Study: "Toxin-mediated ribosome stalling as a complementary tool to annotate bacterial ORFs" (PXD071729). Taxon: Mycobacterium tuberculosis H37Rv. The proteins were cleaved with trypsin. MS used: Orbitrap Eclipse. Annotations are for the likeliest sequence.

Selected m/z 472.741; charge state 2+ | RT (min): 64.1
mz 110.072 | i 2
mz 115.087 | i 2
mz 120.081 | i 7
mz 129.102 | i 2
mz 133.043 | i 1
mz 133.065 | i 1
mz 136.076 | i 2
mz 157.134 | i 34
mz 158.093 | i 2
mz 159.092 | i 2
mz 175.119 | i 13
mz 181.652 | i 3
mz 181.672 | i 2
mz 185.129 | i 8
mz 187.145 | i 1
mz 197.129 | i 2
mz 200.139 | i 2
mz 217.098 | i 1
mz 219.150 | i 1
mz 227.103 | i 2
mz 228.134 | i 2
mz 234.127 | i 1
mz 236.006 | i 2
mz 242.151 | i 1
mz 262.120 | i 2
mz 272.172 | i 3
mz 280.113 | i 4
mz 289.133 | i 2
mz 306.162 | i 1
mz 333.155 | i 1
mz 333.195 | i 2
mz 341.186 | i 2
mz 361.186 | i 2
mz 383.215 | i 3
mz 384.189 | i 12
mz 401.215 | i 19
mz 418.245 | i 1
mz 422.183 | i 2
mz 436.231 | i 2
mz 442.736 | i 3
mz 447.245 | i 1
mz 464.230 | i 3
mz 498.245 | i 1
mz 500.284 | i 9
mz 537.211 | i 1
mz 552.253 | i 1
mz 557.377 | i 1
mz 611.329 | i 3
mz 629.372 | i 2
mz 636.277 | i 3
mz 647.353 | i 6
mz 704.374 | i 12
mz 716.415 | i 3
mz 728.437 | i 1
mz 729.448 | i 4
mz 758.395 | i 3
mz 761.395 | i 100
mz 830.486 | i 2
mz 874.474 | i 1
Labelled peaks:
175.119 y1 +R
383.215 y3 +HA
498.245 y4 +D
611.329 y5 +L
306.162 y5++
758.395 y6 +F
447.245 b3 +WFL
158.093 y1-NH3
464.230 p-NH3++
110.072 imm. H
120.081 imm. F
159.092 imm. W
Suggested sequence: WFLDHAR [fairly high, 90%]
PTMs: none | Calculated monoisotopic mass: 943.4664 Da | Protein match: Putative cystathionine beta-lyase (Rv2294, P9WQ83) | Protein's organism: Mycobacterium tuberculosis | Measured neutral mass: 943.467 Da
Apparently also in the isolation window: ALGGFVPER, 2+, precursor 473.26. Ions: b2 185.129, b3 242.151, y3 401.215, y4 500.284, y5 647.353, y6 704.374, y7 761.395, y8 874.474